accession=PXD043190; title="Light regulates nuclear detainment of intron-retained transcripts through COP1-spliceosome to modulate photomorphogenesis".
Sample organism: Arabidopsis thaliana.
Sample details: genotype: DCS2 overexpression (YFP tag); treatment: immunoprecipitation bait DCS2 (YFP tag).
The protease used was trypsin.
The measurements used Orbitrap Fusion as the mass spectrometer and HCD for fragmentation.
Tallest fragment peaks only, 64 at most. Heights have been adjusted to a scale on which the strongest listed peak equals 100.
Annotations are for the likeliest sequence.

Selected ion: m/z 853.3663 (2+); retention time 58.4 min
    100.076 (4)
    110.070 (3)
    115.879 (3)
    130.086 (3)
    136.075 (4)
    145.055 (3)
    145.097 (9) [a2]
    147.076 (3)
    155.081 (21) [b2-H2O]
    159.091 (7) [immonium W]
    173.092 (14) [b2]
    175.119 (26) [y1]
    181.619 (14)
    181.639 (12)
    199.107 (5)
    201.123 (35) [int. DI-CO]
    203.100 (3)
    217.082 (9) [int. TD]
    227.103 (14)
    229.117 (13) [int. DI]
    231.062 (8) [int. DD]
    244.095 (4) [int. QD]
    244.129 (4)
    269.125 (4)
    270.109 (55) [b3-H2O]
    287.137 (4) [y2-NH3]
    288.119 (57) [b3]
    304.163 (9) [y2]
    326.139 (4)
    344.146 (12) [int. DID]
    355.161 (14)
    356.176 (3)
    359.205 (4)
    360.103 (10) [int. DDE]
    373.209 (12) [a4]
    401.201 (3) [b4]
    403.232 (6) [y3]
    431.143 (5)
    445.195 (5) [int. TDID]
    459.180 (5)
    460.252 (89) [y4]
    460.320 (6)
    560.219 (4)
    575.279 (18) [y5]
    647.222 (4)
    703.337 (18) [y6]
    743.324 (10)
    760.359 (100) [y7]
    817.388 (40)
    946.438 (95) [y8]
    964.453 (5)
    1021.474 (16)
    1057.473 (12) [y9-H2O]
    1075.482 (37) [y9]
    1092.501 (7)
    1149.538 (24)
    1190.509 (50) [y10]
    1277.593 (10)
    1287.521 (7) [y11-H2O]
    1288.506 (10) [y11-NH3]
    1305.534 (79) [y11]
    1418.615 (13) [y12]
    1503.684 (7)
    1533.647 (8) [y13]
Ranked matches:
#1 ATDIDDEWGQDGVER: 99%
Modified residues: none
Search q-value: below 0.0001
Precursor neutral mass: 1704.718 Da
Order not shown by the fragments: A1-T2